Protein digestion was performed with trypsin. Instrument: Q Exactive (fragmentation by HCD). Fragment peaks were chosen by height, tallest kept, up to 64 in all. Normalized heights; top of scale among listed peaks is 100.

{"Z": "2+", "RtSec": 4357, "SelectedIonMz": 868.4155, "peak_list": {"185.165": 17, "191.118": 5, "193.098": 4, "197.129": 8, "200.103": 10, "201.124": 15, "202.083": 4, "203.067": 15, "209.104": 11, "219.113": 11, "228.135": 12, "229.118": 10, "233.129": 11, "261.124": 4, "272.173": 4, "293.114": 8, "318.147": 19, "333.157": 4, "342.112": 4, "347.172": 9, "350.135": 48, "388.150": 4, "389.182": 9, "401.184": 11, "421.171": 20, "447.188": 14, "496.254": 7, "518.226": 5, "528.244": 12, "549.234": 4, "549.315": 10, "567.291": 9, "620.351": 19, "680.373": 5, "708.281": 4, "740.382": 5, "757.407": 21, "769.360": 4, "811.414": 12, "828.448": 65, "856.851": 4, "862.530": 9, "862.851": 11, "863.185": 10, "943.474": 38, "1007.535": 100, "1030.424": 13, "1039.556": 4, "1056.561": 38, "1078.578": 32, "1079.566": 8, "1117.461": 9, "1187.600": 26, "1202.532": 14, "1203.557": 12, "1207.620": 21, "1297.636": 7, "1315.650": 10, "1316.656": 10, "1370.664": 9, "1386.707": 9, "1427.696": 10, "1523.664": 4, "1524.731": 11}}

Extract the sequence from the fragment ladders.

The precursor at m/z 868.4155 with charge 2+ has a neutral mass of 1734.816 Da.

The y-ion series, read from the C-terminus, with a start of 19.018 (water plus a proton):
y? 549.315: +530.297 = an open gap
y? 620.351: +71.036 = A
y? 757.407: +137.056 = H
y? 828.448: +71.041 = A
y? 943.474: +115.026 = D
y? 1056.561: +113.087 = L/I
y? 1187.600: +131.039 = M
y? 1315.650: +128.050 = Q
y? 1386.707: +71.057 = A
From the final y ion to the whole peptide (MH+): 349.12 = an open gap

b-ion series, N-terminus onward, starting at 1.007 (a proton):
b2 203.067: +202.060 = tentatively A + M, or D + S, order unknown
b3 350.135: +147.068 = F
b4 421.171: +71.036 = A
b5 549.234: +128.063 = Q

Sequence with mass gaps: <gap 202.060>FAQMLDAHA<gap 530.297>. Read L as L or I.

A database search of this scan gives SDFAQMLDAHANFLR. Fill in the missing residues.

The gap of 202.060 is SD, calculated 202.059.
The gap of 530.297 is NFLR, calculated 530.297.
Calculated mass 1734.815 Da; observed 1734.816 Da.

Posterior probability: 99%
Peak annotations: b2 = 203.067, internal ANF = 333.157, internal FAQ = 347.172, b3 = 350.135, b4 = 421.171, b5 = 549.234, y4 = 549.315, y5 = 620.351, y6-NH3 = 740.382, y6 = 757.407, y7-NH3 = 811.414, y7 = 828.448, y8 = 943.474, y9 = 1056.561, y10 = 1187.600, y11-H2O = 1297.636, y11 = 1315.650, y11 iso1 = 1316.656, y12 = 1386.707